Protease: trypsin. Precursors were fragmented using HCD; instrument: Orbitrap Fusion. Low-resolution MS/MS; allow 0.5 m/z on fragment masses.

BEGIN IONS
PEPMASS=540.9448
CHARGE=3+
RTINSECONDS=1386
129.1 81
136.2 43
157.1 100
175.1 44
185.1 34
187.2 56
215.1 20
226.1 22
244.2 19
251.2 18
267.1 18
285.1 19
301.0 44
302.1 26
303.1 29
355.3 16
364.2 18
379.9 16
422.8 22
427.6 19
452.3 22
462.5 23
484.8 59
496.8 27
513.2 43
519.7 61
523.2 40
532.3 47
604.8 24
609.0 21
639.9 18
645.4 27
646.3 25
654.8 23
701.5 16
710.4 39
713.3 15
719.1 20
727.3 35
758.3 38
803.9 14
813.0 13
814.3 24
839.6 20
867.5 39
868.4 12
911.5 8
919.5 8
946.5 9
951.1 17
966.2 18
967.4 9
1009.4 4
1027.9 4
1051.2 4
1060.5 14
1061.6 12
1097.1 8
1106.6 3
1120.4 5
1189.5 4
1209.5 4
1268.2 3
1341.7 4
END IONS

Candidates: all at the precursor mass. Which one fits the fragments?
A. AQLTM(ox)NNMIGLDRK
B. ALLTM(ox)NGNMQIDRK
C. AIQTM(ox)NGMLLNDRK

C
Matches among the b and y ions: 6 for A, 4 for B and 12 for C.

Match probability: 90%
Lower-ranked matches: AIQTMNGM(ox)LLNDRK (5%)
Annotated peaks for the leading candidate:
  129.1 y1-H2O
  157.1 a2
  185.1 b2
  285.1 a3 or y2-H2O
  303.1 y2
  379.9 y6++
  532.3 y4
  604.8 y10++
  645.4 y5
  654.8 y11++
  719.1 y12++
  758.3 y6
  946.5 y8
  1060.5 y9
  1189.5 y10-H2O